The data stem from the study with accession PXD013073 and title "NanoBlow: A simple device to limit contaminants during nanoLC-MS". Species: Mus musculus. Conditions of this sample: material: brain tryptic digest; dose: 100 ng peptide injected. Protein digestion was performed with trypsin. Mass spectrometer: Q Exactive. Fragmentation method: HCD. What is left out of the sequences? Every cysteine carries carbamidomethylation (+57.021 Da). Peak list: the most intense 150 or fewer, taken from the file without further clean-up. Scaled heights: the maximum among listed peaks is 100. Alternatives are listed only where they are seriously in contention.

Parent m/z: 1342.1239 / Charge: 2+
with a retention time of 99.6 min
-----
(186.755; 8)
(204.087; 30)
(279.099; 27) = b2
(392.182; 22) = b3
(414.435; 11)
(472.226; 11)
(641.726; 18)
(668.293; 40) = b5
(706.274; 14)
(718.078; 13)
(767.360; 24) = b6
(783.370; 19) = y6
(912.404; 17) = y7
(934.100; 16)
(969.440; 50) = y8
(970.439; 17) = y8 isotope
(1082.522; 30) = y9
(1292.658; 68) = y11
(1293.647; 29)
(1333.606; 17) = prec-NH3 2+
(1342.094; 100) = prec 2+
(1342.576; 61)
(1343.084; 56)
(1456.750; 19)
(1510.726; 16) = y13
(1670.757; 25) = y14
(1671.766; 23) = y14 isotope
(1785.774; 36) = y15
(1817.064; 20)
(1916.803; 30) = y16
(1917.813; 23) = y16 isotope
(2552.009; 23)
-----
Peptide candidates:
* DYIFEVMDCSMPLIGEHQVEDR, fairly high, 90%
Modified residues: only the fixed ones
Chemical formula: C115H175N29O39S3
Error: +21.2 ppm
Bond coverage: 12 of 21
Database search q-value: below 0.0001
Protein's organism: Mus musculus